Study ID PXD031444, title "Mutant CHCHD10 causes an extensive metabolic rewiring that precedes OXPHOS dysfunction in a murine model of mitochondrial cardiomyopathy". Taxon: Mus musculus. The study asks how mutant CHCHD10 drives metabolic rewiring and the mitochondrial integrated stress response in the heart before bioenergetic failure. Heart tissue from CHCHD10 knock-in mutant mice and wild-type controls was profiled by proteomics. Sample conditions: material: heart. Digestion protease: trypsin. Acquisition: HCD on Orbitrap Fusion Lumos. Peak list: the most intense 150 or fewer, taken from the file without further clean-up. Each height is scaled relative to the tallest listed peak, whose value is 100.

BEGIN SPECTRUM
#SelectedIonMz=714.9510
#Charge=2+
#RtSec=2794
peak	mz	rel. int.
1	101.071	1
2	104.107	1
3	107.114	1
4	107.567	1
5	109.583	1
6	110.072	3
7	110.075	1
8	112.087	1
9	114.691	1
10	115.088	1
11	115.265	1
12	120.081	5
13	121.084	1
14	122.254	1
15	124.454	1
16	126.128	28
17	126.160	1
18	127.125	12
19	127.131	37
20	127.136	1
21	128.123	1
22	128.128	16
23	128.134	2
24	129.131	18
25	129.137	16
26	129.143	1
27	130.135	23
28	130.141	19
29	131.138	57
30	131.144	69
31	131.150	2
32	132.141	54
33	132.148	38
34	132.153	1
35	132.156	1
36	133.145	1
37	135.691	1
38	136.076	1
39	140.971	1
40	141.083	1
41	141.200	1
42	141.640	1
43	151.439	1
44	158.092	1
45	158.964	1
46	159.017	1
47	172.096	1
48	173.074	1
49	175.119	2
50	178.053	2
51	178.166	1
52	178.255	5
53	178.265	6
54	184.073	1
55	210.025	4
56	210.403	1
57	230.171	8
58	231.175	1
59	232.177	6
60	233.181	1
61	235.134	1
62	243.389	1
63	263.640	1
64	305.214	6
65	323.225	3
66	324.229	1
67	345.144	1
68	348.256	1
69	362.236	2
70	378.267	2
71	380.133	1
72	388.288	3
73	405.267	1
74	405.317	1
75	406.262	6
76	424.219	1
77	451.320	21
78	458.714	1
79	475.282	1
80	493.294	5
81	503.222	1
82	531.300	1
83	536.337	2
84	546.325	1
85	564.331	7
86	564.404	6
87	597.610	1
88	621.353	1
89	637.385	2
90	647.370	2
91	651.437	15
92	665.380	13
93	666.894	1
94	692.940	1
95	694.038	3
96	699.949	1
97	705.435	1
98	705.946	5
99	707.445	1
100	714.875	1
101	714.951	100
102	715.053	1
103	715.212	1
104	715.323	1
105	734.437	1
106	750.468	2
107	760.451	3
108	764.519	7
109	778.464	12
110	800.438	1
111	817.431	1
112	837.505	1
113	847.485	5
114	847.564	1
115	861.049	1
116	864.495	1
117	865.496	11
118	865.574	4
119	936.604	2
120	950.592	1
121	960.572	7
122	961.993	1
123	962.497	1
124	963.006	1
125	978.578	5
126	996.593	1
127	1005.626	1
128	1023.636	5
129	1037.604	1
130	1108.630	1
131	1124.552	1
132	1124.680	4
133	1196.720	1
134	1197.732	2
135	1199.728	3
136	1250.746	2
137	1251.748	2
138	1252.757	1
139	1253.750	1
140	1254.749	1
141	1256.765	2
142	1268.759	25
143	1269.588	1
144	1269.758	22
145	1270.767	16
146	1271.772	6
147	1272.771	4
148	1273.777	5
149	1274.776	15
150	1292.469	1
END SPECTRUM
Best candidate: [+304.2071]-TSATLSIK[+304.2071]
Match confidence: low, 50%
Competing matches: [+304.2071]-TSATLSLK[+304.2071] - low, 50%
The sequence fits with Ile and with Leu.
Explained peaks (first sequence): [(126.128, "reporter"), (127.125, "reporter"), (127.131, "reporter"), (127.136, "reporter"), (128.123, "reporter"), (128.128, "reporter"), (128.134, "reporter"), (129.131, "reporter"), (129.137, "reporter"), (129.143, "reporter"), (130.135, "reporter"), (130.141, "reporter"), (131.138, "reporter"), (131.144, "reporter"), (131.150, "reporter"), (132.141, "reporter"), (132.148, "reporter"), (132.153, "reporter"), (133.145, "reporter"), (305.214, "whole tag"), (378.267, "a1"), (406.262, "b1"), (451.320, "y1"), (475.282, "b2-H2O"), (493.294, "b2"), (536.337, "a3"), (546.325, "b3-H2O"), (564.331, "b3"), (564.404, "y2"), (637.385, "a4"), (647.370, "b4-H2O"), (651.437, "y3"), (665.380, "b4"), (705.946, "prec-H2O(2+)"), (714.951, "prec(2+)"), (750.468, "a5"), (760.451, "b5-H2O"), (764.519, "y4"), (778.464, "b5"), (837.505, "a6"), (847.485, "b6-H2O"), (847.564, "y5-H2O"), (865.496, "b6"), (865.574, "y5"), (936.604, "y6"), (960.572, "b7-H2O"), (978.578, "b7"), (1005.626, "y7-H2O"), (1023.636, "y7")]